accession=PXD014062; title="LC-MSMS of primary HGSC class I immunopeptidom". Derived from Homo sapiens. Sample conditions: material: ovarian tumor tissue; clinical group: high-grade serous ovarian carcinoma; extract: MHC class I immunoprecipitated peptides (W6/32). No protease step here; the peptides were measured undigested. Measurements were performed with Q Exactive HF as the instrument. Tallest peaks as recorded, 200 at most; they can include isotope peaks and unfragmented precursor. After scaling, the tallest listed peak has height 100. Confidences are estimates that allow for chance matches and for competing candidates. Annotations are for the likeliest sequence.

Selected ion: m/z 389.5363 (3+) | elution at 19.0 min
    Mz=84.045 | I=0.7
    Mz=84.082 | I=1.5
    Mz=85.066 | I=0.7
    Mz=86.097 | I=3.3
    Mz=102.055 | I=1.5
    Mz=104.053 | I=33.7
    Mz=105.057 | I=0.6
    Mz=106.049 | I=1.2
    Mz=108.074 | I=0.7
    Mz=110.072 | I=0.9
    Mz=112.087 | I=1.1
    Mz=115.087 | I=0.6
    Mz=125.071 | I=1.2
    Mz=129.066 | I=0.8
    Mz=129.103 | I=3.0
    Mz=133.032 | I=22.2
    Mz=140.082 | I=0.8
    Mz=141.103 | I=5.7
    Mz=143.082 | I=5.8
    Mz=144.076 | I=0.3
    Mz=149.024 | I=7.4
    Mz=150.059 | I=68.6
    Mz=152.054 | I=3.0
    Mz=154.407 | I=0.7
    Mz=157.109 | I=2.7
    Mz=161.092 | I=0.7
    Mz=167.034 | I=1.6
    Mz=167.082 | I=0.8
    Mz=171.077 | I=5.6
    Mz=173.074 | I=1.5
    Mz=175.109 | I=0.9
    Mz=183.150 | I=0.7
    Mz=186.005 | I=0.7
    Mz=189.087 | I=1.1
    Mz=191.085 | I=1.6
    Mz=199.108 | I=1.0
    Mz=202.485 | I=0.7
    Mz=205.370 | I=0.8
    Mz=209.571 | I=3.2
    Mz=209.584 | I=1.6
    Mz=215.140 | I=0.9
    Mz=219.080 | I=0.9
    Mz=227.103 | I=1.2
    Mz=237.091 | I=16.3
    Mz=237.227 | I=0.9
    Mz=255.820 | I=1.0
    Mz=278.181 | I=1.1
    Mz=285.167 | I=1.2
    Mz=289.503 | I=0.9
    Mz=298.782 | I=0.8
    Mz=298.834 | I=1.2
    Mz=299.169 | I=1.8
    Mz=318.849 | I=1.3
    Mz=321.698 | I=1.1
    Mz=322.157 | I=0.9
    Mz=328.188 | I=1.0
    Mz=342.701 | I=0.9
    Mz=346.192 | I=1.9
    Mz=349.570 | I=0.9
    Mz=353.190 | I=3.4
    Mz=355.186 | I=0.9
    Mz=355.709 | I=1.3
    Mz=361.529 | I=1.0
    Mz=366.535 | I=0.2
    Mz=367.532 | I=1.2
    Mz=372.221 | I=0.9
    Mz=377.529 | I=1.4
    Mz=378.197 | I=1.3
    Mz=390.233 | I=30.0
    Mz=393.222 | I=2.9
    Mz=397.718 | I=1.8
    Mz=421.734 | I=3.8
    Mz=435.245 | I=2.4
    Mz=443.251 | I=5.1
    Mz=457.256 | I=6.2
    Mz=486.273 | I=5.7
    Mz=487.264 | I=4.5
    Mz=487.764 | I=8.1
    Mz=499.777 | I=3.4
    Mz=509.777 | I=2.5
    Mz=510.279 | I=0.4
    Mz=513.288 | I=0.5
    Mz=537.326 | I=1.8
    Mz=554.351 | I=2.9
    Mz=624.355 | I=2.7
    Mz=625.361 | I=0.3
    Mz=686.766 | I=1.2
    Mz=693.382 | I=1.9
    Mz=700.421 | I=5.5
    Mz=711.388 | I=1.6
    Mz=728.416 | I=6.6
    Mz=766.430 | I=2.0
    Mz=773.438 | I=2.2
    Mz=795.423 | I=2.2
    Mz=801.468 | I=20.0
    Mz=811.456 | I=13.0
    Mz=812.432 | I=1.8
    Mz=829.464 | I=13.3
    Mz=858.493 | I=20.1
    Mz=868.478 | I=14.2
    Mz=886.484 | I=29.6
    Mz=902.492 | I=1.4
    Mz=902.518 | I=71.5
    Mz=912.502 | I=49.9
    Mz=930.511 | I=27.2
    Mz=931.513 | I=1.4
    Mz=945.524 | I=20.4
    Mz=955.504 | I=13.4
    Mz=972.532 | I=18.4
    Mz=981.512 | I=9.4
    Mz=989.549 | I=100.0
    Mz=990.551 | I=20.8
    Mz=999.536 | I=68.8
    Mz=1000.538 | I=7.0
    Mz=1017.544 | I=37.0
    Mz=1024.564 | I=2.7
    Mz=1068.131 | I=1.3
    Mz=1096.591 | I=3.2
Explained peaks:
150.059 y1 +M
237.091 y2 +S
285.167 b2 +RQ
554.351 b4 +IR
728.416 b6 +SS
829.464 b7 +T
930.511 b8 +T
1017.544 b9 +S
219.080 y2-H2O
537.326 b4-NH3
624.355 b5-NH3
711.388 b6-NH3
355.709 b6-H2O^2
811.456 b7-H2O
812.432 b7-NH3
912.502 b8-H2O
999.536 b9-H2O
700.421 a6
801.468 a7
902.518 a8
989.549 a9
161.092 internal-ST-CO
171.077 internal-ST-H2O
189.087 internal-ST
84.045 Q-NH3 immonium
86.097 L/I immonium
104.053 M immonium
112.087 R-NH3 immonium
105.057 M immonium iso1
625.361 b5-NH3 iso1
931.513 b8 iso1
990.551 a9 iso1
1000.538 b9-H2O iso1
Candidate: RQIRSSTTSM - high
Theoretical neutral mass: 1165.5874 Da | Explained intensity: 64% | Bond coverage: 6 of 9 | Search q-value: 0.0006 | Organism: Homo sapiens | Residues whose order the peaks leave open: R1-Q2, I3-R4